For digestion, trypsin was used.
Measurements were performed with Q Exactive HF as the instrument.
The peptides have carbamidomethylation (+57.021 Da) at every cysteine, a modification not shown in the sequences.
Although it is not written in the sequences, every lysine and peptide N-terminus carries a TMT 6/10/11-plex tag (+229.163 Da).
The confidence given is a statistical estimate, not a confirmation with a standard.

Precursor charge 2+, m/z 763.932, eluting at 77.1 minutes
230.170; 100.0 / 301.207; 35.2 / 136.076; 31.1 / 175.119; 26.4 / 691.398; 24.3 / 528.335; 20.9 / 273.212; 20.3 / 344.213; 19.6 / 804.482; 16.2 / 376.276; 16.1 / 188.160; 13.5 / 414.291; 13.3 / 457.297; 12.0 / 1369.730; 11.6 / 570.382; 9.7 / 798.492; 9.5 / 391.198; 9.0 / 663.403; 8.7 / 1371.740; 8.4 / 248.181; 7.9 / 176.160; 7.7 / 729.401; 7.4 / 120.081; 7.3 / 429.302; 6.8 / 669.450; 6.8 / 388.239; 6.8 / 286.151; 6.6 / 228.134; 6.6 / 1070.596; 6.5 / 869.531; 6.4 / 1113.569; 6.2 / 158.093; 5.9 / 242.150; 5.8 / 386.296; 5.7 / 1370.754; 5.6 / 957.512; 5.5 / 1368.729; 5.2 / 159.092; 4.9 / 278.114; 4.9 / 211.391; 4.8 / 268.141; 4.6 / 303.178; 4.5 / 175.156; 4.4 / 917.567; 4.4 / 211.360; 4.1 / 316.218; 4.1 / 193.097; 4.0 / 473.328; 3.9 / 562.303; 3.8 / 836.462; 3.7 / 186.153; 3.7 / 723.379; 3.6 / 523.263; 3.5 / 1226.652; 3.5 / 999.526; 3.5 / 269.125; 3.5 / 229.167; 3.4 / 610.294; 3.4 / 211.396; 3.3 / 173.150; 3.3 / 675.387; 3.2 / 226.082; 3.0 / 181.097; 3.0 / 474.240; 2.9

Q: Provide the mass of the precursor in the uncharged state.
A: Using (m/z − 1.00728) × 2, the mass is 1525.849 Da.

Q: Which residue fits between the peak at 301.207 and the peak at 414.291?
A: Gap 113.084: leucine or isoleucine (L/I), residue mass 113.084.

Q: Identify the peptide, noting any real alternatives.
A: {"AINYLISGYQR": 0.99}

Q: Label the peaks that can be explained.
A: 136.076 (Y immonium), 158.093 (y1-17), 175.119 (y1), 230.170 (intact tag), 273.212 (a1), 286.151 (y2-17), 301.207 (b1), 303.178 (y2), 386.296 (a2), 391.198 (internal-INY), 414.291 (b2), 523.263 (y4), 528.335 (b3), 610.294 (y5), 663.403 (a4), 691.398 (b4), 723.379 (y6), 804.482 (b5), 836.462 (y7), 917.567 (b6), 999.526 (y8), 1113.569 (y9), 1226.652 (y10)

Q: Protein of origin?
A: Pregnancy zone protein (Pzp, Q61838), residues 1016 to 1026.

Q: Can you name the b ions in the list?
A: b1, b2, b3, b4, b5 and b6.

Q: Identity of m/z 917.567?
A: The peak at m/z 917.567 is b6: the first 6 residues (AINYLI), charge 1+.

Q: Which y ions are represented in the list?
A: y1, y2, y4, y5, y6, y7, y8, y9 and y10.